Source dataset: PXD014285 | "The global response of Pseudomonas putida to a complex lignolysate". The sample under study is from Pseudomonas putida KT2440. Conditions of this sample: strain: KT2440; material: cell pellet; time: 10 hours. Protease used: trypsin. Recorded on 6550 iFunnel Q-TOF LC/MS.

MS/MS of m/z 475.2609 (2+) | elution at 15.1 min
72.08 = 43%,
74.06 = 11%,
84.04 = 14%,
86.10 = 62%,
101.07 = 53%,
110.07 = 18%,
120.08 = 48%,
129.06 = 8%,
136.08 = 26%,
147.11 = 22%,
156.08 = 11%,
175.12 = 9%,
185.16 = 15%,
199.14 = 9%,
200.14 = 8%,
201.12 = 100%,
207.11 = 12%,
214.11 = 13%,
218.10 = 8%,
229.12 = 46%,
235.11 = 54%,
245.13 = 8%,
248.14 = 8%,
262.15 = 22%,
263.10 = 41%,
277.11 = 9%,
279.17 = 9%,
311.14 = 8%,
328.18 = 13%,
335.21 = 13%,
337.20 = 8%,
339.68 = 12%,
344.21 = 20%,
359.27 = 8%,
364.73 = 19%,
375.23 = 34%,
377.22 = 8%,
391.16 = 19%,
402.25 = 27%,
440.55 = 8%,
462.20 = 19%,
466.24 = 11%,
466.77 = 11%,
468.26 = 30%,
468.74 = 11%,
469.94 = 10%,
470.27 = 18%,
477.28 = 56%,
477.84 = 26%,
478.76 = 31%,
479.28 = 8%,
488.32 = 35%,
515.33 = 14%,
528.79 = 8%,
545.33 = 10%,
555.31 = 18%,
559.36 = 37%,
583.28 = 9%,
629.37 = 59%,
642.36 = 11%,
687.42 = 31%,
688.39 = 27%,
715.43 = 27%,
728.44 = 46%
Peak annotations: 175.12 y1, 262.15 y2, 375.23 y3, 488.32 y4, 559.36 y5, 687.42 y6, 344.21 y6(2+), 263.10 b2, 391.16 b3, 462.20 b4, 335.21 y6-H2O(2+), 235.11 a2, 86.10 immonium L/I, 120.08 immonium F
Matches:
- DFQALLSR (90%)
Mods: none; Error: +4.6 ppm; Intensity explained: 31%; Cleavages seen: 6 of 7; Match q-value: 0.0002; Neutral mass: 948.507 Da